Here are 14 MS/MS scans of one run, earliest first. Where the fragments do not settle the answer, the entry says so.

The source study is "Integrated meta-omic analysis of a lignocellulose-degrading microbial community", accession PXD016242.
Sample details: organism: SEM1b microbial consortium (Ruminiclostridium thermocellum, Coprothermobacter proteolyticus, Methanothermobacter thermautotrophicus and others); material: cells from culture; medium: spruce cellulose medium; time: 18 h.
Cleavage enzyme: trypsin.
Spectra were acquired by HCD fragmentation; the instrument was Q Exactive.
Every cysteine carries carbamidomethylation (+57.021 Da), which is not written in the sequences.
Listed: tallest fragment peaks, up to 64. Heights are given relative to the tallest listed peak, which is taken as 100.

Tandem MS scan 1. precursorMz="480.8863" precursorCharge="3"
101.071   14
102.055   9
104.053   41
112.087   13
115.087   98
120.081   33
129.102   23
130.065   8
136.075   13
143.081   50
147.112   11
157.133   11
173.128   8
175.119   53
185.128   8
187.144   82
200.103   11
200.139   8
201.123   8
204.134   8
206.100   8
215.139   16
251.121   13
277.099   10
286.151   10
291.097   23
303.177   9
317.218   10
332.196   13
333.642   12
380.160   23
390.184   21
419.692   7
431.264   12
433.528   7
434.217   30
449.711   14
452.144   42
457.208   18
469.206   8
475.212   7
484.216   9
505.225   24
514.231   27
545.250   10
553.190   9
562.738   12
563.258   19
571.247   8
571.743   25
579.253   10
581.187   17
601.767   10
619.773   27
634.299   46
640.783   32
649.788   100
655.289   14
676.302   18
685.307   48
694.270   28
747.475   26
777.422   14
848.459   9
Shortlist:
#1 AAGVDELIAEMQR plus a calcium ion in place of two protons (+37.947 Da), site not determined [very likely, 90%]
From protein: Extracellular solute-binding protein family 1 (Cst_c26520, L7VS50) | Protein positions: 485-497 | Observed mass: 1439.637 Da
Peak annotations: 649.788 = y11²⁺ | 115.087 = a2 | 175.119 = y1 | 143.081 = b2 | 685.307 = y12²⁺ | 634.299 = y5 | 452.144 = b5 | 104.053 = immonium M | 640.783 = y11-H2O²⁺ | 434.217 = y3 | 694.270 = b7 | 571.743 = y9²⁺ | 563.258 = y4 | 457.208 = y12³⁺ | 676.302 = y12-H2O²⁺ | 581.187 = b6 | 101.071 = immonium Q | 112.087 = immonium R-NH3 | 562.738 = y9-H2O²⁺ | 200.103 = b3 | 157.133 = IA-CO internal | 286.151 = y2-NH3 | 545.250 = y4-H2O | 102.055 = immonium E | 303.177 = y2 | 553.190 = a6 | 185.128 = IA internal | 433.528 = y11³⁺ | 475.212 = p-NH3³⁺

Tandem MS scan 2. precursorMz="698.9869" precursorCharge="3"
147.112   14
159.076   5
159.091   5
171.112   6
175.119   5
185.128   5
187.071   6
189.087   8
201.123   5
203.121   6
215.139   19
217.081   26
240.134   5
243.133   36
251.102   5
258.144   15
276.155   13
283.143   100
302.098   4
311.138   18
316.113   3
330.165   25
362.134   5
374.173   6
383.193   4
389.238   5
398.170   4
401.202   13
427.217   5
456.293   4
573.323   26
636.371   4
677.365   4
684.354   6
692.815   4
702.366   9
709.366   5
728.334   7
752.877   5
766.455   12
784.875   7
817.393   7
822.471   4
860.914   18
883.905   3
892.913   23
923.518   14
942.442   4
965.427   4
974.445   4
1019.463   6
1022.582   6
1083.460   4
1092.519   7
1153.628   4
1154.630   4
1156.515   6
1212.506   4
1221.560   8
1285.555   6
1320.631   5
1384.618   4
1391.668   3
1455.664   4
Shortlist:
#1 FYSELAVEGLM[Oxidation]DEPSLEK + a sodium ion in place of a proton (+21.982 Da) (site open) [very likely, 90%]
From protein: Extracellular solute-binding protein family 1 (Cthe_1020, A3DE73) | Protein positions: 257-274 | Observed mass: 2093.939 Da
Peak annotations: 283.143 = a2 | 243.133 = EL internal | 217.081 = SE internal | 573.323 = y5 | 330.165 = SEL internal | 892.913 = y16²⁺ | 215.139 = EL-CO internal | 311.138 = b2 | 860.914 = y16-CH4SO²⁺ | 258.144 = y2-H2O | 147.112 = y1 | 276.155 = y2 | 401.202 = SELA internal | 702.366 = y6 | 189.087 = SE-CO internal | 1221.560 = y11-CH4SO | 817.393 = y7 | 728.334 = y13²⁺ | 784.875 = y14²⁺ | 1285.555 = y11 | 171.112 = AV internal | 684.354 = y6-H2O | 427.217 = EPSL internal | 201.123 = SL internal | 752.877 = y14-CH4SO²⁺ | 389.238 = y3 | 185.128 = LA internal | 1320.631 = y12-CH4SO | 251.102 = YS internal | 942.442 = y17-CH4SO²⁺ | 974.445 = y17²⁺ | 1384.618 = y12 | 692.815 = y12²⁺ | 398.170 = b3 | 1455.664 = y13 | 883.905 = y16-H2O²⁺ | 1391.668 = y13-CH4SO

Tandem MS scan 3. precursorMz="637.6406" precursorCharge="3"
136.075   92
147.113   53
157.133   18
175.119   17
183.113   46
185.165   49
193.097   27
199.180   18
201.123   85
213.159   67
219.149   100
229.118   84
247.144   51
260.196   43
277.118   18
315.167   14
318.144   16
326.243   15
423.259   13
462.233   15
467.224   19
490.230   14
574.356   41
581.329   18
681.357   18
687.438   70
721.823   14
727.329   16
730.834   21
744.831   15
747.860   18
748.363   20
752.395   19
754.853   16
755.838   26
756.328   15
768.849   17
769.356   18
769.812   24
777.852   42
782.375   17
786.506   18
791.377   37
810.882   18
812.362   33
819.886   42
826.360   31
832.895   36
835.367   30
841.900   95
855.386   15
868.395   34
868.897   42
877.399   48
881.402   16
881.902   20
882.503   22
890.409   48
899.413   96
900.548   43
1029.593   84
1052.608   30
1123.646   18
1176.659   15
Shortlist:
#1 IDTSAFVESTLQSAYIK plus a calcium ion in place of two protons (+37.947 Da), site not determined [very likely, 90%]
From protein: Extracellular solute-binding protein family 1 (Cthe_1020, A3DE73) | Protein positions: 134-150 | Observed mass: 1909.900 Da
Peak annotations: 899.413 = y16²⁺ | 841.900 = y15²⁺ | 136.075 = immonium Y | 201.123 = a2 | 229.118 = b2 | 147.113 = y1 | 890.409 = y16-H2O²⁺ | 260.196 = y2 | 791.377 = y14²⁺ | 832.895 = y15-H2O²⁺ | 748.363 = y13²⁺ isotope | 581.329 = y5 | 747.860 = y13²⁺ | 782.375 = y14-H2O²⁺ | 423.259 = y3

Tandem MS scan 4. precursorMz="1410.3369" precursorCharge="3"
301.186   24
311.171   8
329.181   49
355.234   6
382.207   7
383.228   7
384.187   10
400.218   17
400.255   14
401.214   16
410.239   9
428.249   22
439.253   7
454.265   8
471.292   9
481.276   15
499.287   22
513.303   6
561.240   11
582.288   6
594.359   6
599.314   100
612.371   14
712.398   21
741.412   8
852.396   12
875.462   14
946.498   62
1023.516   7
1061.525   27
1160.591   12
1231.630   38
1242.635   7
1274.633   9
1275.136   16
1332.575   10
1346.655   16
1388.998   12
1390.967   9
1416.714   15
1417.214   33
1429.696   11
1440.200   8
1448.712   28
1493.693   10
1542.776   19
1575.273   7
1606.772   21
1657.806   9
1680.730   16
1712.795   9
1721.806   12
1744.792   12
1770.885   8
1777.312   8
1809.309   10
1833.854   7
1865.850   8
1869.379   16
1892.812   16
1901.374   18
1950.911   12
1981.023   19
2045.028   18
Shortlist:
#1 GSALQALECDSNDPNH[Oxidation]PAYKPILDLMDAVDSYIPTPER [long shot, 15%]
#2 GSALQALECDSNDP[Oxidation]NHPAYKPILDLMDAVDSYIPTPER [long shot, 10%]
#3 GSALQALECDSNDPNHP[Oxidation]AYKPILDLMDAVDSYIPTPER [long shot, 10%]
#4 none of these [likely, 65%]
The fragments leave the site open.
Observed mass: 4227.989 Da
Peak annotations for the first candidate: 599.314 = y5 | 329.181 = b4 | 301.186 = a4 | 1606.772 = y14 | 712.398 = y6 | 2045.028 = y18 | 400.218 = SALQ internal | 401.214 = y3 | 875.462 = y7 | 1721.806 = y15 | 852.396 = y15-H2O²⁺ | 1950.911 = y34²⁺ | 384.187 = y3-NH3 | 1493.693 = y13 | 311.171 = b4-H2O | 439.253 = PILD internal | 582.288 = y5-NH3

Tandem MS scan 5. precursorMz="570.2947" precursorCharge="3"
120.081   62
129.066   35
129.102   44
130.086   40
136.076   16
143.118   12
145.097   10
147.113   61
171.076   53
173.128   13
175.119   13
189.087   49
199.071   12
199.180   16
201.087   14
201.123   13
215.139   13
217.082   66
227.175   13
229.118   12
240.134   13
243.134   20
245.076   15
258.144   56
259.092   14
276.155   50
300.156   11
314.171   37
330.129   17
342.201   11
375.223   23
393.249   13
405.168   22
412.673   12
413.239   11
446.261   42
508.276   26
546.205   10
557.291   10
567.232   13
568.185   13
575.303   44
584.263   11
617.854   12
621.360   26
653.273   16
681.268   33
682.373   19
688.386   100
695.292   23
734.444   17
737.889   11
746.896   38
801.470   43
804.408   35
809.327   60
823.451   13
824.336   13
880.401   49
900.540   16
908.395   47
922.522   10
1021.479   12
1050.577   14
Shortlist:
#1 TDEEAIQVILEAVEK, carrying a sodium ion in place of a proton (+21.982 Da) at an undetermined site [very likely, 90%]
From protein: Enolase (eno, A3DBQ5) | Protein positions: 217-231 | Observed mass: 1707.862 Da
Peak annotations: 688.386 = y6 | 217.082 = b2 | 147.113 = y1 | 809.327 = b7 | 258.144 = y2-H2O | 276.155 = y2 | 189.087 = a2 | 880.401 = a8 | 908.395 = b8 | 129.102 = y1-H2O | 575.303 = y5 | 801.470 = y7 | 446.261 = y4 | 130.086 = y1-NH3 | 746.896 = y13²⁺ | 314.171 = LEA internal | 804.408 = y14²⁺ | 681.268 = b6 | 375.223 = y3 | 243.134 = LE internal | 682.373 = y12²⁺ | 653.273 = a6 | 900.540 = y8 | 199.180 = IL-CO internal | 245.076 = DE internal | 201.087 = EA internal | 227.175 = IL internal | 568.185 = b5 | 201.123 = VE-CO internal | 215.139 = LE-CO internal | 1021.479 = b9 | 229.118 = VE internal | 199.071 = b2-H2O | 300.156 = EAV internal | 737.889 = y13-H2O²⁺ | 413.239 = LEAV internal | 557.291 = y5-H2O

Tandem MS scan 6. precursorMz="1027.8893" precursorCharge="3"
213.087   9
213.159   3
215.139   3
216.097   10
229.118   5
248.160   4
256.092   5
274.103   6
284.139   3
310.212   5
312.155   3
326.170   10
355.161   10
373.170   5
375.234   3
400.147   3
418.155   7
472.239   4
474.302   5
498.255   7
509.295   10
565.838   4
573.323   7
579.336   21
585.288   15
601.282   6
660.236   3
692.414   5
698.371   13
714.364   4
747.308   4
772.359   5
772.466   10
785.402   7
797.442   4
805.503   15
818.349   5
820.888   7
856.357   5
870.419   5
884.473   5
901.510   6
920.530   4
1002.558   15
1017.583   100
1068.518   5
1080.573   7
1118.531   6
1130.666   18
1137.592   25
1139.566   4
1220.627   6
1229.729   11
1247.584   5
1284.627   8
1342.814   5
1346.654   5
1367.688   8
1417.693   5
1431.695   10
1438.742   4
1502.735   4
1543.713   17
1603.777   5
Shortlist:
#1 DGTVVEIAVGDKDEDPVLVIPDILPHLGR [near certain, 99%]
PTMs: none | Error: +2.2 ppm | Matched intensity: 56% | From protein: M18 family aminopeptidase (lap, B5Y7J5) | Protein positions: 147-175 | Observed mass: 3080.646 Da
Peak annotations: 1017.583 = y9 | 579.336 = y5 | 1130.666 = y10 | 1543.713 = b15 | 805.503 = y7 | 1229.729 = y11 | 509.295 = y9²⁺ | 326.170 = IPD internal | 355.161 = b4-H2O | 213.087 = DP internal | 820.888 = b16²⁺ | 785.402 = b8 | 274.103 = b3 | 601.282 = b6 | 884.473 = b9 | 373.170 = b4 | 1342.814 = y12 | 256.092 = b3-H2O | 772.359 = b15²⁺ | 692.414 = y6 | 310.212 = PVL internal | 870.419 = b17²⁺ | 229.118 = VE internal | 714.364 = b7 | 920.530 = y8 | 472.239 = b5 | 565.838 = y10²⁺ | 213.159 = VL internal | 312.155 = DPV internal

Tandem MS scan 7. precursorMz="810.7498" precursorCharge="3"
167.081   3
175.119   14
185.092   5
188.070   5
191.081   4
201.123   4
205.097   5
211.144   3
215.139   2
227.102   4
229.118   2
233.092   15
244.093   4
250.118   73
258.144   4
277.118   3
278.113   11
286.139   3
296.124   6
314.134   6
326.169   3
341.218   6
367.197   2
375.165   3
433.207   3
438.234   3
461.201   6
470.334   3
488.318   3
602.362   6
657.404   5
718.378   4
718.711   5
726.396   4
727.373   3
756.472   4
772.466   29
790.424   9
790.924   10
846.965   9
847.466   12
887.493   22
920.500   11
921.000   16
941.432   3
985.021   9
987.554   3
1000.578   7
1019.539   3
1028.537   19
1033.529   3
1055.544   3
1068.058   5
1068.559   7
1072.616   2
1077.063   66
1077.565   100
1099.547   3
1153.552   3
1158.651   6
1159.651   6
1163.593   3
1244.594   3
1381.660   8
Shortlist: no peptide assigned
Observed mass: 2429.228 Da

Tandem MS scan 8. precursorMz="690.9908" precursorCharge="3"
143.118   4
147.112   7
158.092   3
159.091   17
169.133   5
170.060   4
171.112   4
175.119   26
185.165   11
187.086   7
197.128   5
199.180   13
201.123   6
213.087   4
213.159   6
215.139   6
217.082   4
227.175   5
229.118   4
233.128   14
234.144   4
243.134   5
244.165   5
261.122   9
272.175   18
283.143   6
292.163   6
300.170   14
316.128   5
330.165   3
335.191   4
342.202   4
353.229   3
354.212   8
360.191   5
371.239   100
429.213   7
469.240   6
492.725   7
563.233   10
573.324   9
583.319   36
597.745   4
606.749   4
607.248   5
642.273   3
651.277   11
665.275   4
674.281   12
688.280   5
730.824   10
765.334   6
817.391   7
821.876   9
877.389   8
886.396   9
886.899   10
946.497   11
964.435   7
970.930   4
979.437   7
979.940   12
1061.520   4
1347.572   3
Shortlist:
#1 IWELIDAMDSYIPDPVR plus a potassium ion in place of a proton (+37.956 Da), site not determined [very likely, 90%]
From protein: Elongation factor Tu (tuf, B5Y989) | Protein positions: 199-215 | Observed mass: 2069.951 Da
Peak annotations: 371.239 = y3 | 583.319 = y5 | 175.119 = y1 | 272.175 = a2 | 159.091 = immonium W | 300.170 = b2 | 199.180 = LI-CO internal | 979.940 = y16²⁺ isotope | 651.277 = y11²⁺ | 946.497 = y8 | 886.899 = y15²⁺ isotope | 821.876 = y14²⁺ | 886.396 = y15²⁺ | 354.212 = y3-NH3 | 877.389 = y15-H2O²⁺ | 429.213 = b3 | 979.437 = y16²⁺ | 201.123 = ID-CO internal | 469.240 = y4-NH3 | 215.139 = EL-CO internal | 292.163 = y5²⁺ | 765.334 = y13²⁺ | 227.175 = LI internal | 197.128 = PV internal | 316.128 = WE internal | 607.248 = y10-NH3²⁺ | 169.133 = PV-CO internal | 243.134 = EL internal | 229.118 = ID internal | 970.930 = y16-NH3²⁺ | 342.202 = LID internal | 213.087 = PD internal | 353.229 = y3-H2O | 642.273 = y11-H2O²⁺ | 158.092 = y1-NH3

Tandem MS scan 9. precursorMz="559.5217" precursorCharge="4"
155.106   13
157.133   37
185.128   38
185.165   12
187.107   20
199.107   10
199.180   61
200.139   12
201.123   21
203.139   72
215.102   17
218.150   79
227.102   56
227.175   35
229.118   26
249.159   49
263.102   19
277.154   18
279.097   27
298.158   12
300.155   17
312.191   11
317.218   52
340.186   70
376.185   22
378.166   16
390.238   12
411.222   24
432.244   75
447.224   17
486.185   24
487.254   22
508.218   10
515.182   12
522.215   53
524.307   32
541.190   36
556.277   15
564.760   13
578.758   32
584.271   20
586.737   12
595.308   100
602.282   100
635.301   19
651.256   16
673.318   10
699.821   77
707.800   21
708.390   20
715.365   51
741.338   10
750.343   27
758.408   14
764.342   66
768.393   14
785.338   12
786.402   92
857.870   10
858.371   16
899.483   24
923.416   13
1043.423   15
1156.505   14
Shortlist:
#1 LLYLEDEELLEELYDVAK and a calcium ion in place of two protons (+37.947 Da), position not fixed by the fragments [very likely, 90%]
From protein: Biotin and thiamin synthesis associated (Cthe_0654, A3DD60) | Protein positions: 49-66 | Observed mass: 2234.058 Da
Peak annotations: 595.308 = y5 | 218.150 = y2 | 432.244 = y4 | 199.180 = a2 | 317.218 = y3 | 227.175 = b2 | 201.123 = y2-NH3 | 708.390 = y6 | 378.166 = YDV internal | 858.371 = y14-NH3²⁺ | 1043.423 = b8 | 1156.505 = b9 | 923.416 = y15²⁺ | 390.238 = b3 | 785.338 = b6 | 200.139 = y2-H2O | 298.158 = y5²⁺ | 857.870 = y14-H2O²⁺

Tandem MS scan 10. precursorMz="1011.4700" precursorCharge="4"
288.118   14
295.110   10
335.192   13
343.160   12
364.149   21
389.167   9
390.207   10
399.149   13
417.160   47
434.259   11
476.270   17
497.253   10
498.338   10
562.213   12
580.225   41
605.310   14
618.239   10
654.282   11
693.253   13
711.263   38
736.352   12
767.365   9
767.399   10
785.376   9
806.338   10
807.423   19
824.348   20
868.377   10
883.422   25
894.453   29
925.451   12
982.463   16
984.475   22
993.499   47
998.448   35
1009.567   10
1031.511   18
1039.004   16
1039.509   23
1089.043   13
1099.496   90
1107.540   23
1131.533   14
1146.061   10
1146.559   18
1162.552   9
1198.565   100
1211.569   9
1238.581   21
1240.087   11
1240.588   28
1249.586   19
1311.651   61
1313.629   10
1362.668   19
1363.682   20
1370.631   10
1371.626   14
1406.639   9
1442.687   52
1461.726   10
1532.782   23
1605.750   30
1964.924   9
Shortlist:
#1 VDQGGGGTIAQFVAN[Deamidated]M[Oxidation]GMDVIDCGVAVLSMHSPFEVTSK via the M+1 peak [likely, 75%]
#2 VDQGGGGTIAQFVANM[Oxidation]GMDVIDCGVAVLSMHSPFEVTSK via the M+2 peak [long shot, 10%]
The 1 Da shift has two readings: isotope or deamidation.
From protein: M18 family aminopeptidase (Cthe_0726, A3DDD2) | Protein positions: 444-482 | Observed mass: 4041.851 Da (M+1 peak)
Peak annotations for the first candidate: 894.453 = y8 | 1240.588 = y23²⁺ isotope | 1039.509 = y19²⁺ isotope | 1532.782 = y14 | 984.475 = b11 | 1363.682 = y12 isotope | 1249.586 = y11 | 807.423 = y7 | 1362.668 = y12 | 1146.559 = y21²⁺ isotope | 1031.511 = y9 | 982.463 = y18²⁺ | 1039.004 = y19²⁺ | 1131.533 = b12 | 335.192 = y3 | 343.160 = b3 | 654.282 = b8-H2O | 434.259 = y4 | 1240.087 = y23²⁺ | 1461.726 = y13 | 1146.061 = y21²⁺ | 1406.639 = y26²⁺ | 1162.552 = y10 | 1211.569 = y22²⁺ | 785.376 = b9 | 767.365 = b9-H2O

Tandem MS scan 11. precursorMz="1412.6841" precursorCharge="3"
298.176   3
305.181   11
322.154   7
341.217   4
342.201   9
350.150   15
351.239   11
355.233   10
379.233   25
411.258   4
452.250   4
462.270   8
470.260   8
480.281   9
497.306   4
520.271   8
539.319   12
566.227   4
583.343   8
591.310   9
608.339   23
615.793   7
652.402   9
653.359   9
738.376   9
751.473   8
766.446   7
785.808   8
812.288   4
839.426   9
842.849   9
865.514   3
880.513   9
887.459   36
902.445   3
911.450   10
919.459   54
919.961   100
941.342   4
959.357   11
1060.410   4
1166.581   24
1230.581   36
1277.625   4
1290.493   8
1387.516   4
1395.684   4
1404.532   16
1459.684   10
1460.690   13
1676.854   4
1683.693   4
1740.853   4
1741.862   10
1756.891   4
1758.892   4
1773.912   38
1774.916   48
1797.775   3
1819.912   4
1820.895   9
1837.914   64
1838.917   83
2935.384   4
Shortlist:
#1 YWTDMDFTTENPSLIQIVELPPAITQPM[Oxidation]FTFANTGTK via the M+2 peak [likely, 80%]
#2 YWTDMDFTTENPSLIQ[Deamidated]IVELPPAITQPM[Oxidation]FTFANTGTK via the M+1 peak [long shot, 5%]
The 1 Da shift has two readings: isotope or deamidation.
From protein: Copper amine oxidase-like domain-containing protein (Cthe_1912, A3DGQ2) | Protein positions: 113-149 | Observed mass: 4235.030 Da (M+2 peak)
Peak annotations for the first candidate: 919.961 = y17²⁺ isotope | 1838.917 = y17 isotope | 1837.914 = y17 | 919.459 = y17²⁺ | 1774.916 = y17-CH4SO isotope | 1773.912 = y17-CH4SO | 1230.581 = y11 | 887.459 = y17-CH4SO²⁺ | 379.233 = LPPA internal | 1166.581 = y11-CH4SO | 608.339 = PPAITQ internal | 1404.532 = b11 | 350.150 = b2 | 1460.690 = y13 isotope | 539.319 = PSLIQ internal | 959.357 = b7 | 305.181 = y3 | 1741.862 = y16 isotope | 355.233 = LIQ internal | 1459.684 = y13 | 342.201 = IVE internal | 652.402 = PSLIQI internal | 839.426 = y8 | 480.281 = PPAIT internal | 591.310 = y6 | 738.376 = y7 | 1820.895 = y17-NH3 | 470.260 = QIVE internal | 1290.493 = b10 | 520.271 = y5 | 615.793 = y11²⁺ | 322.154 = a2 | 1060.410 = b8 | 812.288 = b6 | 1683.693 = b14-H2O | 341.217 = QIV internal | 941.342 = b7-H2O | 1395.684 = y13-CH4SO | 566.227 = b4 | 411.258 = PSLI internal | 1676.854 = y16-CH4SO | 1819.912 = y17-H2O | 1387.516 = b11-NH3 | 1740.853 = y16 | 298.176 = PSL internal | 1797.775 = b15-NH3

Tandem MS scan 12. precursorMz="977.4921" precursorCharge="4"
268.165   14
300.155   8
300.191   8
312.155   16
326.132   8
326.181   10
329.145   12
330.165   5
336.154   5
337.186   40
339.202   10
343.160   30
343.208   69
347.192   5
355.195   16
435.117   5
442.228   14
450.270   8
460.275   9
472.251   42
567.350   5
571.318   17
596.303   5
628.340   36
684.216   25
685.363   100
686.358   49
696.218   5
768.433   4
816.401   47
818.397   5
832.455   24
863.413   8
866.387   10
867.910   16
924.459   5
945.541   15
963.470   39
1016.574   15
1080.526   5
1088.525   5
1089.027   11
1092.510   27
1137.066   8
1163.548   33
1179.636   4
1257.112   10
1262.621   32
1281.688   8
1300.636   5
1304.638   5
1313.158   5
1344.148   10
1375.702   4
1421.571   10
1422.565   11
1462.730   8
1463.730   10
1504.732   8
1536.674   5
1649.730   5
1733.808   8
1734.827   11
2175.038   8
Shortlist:
#1 NVEVDNSILTDKFEEIVNDPGISIVAEFMGGVEPAR via the M+3 peak [likely, 70%]
#2 NVEVDN[Deamidated]SILTDKFEEIVNDPGISIVAEFMGGVEPAR via the M+2 peak [long shot, 15%]
#3 none of these [long shot, 15%]
The 1 Da shift has two readings: isotope or deamidation.
From protein: Homoserine dehydrogenase (Cthe_0290, A3DC50) | Protein positions: 52-87 | Observed mass: 3905.939 Da (M+3 peak)
Peak annotations for the first candidate: 685.363 = y7 | 343.208 = y3 | 816.401 = y8 | 472.251 = y4 | 963.470 = y9 | 628.340 = y6 | 1163.548 = y11 | 1262.621 = y12 | 343.160 = b3 | 1092.510 = y10 | 571.318 = y5 | 312.155 = LTD-H2O internal | 355.195 = PGIS internal | 442.228 = b4 | 268.165 = PGI internal | 329.145 = VDN internal | 326.181 = y3-NH3 | 1463.730 = y14 isotope | 300.191 = SIV internal | 300.155 = VAE internal | 2175.038 = b19 | 326.132 = b3-NH3 | 1462.730 = y14 | 1733.808 = b15 | 567.350 = PGISIV internal | 330.165 = LTD internal | 1313.158 = b24-NH3²⁺ | 1375.702 = y13

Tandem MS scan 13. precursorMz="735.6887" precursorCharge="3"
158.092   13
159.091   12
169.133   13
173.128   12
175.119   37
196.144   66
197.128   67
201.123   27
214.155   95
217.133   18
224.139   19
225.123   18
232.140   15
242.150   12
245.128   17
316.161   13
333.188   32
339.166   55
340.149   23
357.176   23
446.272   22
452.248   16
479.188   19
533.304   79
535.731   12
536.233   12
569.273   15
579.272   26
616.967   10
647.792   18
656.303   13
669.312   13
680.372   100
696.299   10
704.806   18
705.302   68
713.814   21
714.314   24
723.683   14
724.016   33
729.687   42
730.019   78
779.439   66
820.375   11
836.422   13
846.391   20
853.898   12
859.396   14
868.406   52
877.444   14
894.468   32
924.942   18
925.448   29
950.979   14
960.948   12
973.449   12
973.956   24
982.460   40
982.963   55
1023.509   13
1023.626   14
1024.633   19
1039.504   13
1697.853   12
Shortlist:
#1 QIDLPFLMSVEDVFSITGR with a calcium ion in place of two protons (+37.947 Da); the site is not settled [very likely, 90%]
From protein: Elongation factor Tu (tuf, L7VVM9) | Protein positions: 213-231 | Observed mass: 2204.044 Da
Peak annotations: 680.372 = y6 | 214.155 = a2 | 533.304 = y5 | 730.019 = p-NH3³⁺ | 779.439 = y7 | 339.166 = b3-H2O | 982.963 = y17²⁺ isotope | 868.406 = y15²⁺ | 729.687 = p-H2O³⁺ | 982.460 = y17²⁺ | 175.119 = y1 | 894.468 = y8 | 333.188 = y3 | 925.448 = y16²⁺ isotope | 201.123 = SI internal | 973.956 = y17-H2O²⁺ isotope | 357.176 = b3 | 340.149 = b3-NH3 | 446.272 = y4 | 224.139 = b2-H2O | 225.123 = b2-NH3 | 217.133 = PF-CO internal | 924.942 = y16²⁺ | 245.128 = PF internal | 452.248 = b4-H2O | 232.140 = y2 | 877.444 = y8-NH3 | 859.396 = y15-H2O²⁺ | 316.161 = y3-NH3 | 158.092 = y1-NH3 | 242.150 = b2 | 973.449 = y17-H2O²⁺ | 173.128 = SI-CO internal | 616.967 = y16³⁺

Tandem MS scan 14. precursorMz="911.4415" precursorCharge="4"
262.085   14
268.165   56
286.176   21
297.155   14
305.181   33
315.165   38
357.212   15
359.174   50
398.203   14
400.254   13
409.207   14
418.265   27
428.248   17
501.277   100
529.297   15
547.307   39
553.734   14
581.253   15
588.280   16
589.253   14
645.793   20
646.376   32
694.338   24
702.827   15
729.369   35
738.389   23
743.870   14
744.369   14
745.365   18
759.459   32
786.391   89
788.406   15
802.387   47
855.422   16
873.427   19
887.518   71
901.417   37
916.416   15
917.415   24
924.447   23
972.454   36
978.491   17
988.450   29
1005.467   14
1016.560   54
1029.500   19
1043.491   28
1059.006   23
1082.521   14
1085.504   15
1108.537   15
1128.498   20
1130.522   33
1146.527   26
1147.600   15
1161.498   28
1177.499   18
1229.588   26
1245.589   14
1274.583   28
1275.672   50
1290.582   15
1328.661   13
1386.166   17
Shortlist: unknown
Observed mass: 3641.737 Da